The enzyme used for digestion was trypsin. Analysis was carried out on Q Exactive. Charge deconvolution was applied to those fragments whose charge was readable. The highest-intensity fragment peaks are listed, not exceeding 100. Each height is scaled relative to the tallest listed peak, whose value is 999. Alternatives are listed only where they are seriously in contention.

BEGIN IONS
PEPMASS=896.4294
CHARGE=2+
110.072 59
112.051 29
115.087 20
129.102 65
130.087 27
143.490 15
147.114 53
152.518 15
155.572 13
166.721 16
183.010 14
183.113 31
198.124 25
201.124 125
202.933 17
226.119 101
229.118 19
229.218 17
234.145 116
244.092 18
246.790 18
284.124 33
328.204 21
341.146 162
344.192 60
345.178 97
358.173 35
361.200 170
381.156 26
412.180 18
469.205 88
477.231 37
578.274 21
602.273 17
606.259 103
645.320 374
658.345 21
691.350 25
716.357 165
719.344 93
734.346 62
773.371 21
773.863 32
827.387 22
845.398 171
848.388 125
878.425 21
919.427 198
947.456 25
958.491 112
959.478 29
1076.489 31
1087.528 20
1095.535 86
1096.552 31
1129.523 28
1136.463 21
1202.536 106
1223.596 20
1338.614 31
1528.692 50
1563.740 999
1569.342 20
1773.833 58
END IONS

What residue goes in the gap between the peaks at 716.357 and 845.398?
Gap: 129.041 | Match: glutamate (E) | Residue mass: 129.043

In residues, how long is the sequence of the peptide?
It has 16 residues.

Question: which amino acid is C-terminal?
Lysine, K.

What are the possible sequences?
EVPQDQHLEAPADQSK - 0.99

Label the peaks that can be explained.
110.07 imm(H), 129.10 y1-H2O, 130.09 y1-NH3, 147.11 y1, 198.12 int. PQ-CO, 201.12 a2, 226.12 int. PQ, 229.12 b2, 234.15 y2, 244.09 int. QD, 284.12 int. PAD, 341.15 int. PQD, 344.19 y3-H2O, 345.18 y3-NH3, 412.18 int. PADQ, 469.21 int. PQDQ, 477.23 y4, 606.26 int. PQDQH, 645.32 y6, 716.36 y7, 719.34 int. PQDQHL, 773.37 y14-H2O^2, 773.86 y14-NH3^2, 827.39 y8-H2O, 845.40 y8, 947.46 b8, 958.49 y9, 1076.49 b9, 1095.54 y10, 1129.52 b10-H2O, 1223.60 y11, 1338.61 y12, 1563.74 y14

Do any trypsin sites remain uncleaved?
No missed cleavages.

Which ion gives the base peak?
At m/z 1563.740 the ion is y14, which denotes the last 14 residues (PQDQHLEAPADQSK), charge 1+.

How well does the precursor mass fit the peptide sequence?
The calculated m/z comes out at 896.4290, for an error of +0.4 ppm.

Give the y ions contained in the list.
y1, y2, y4, y6, y7, y8, y9, y10, y11, y12 and y14.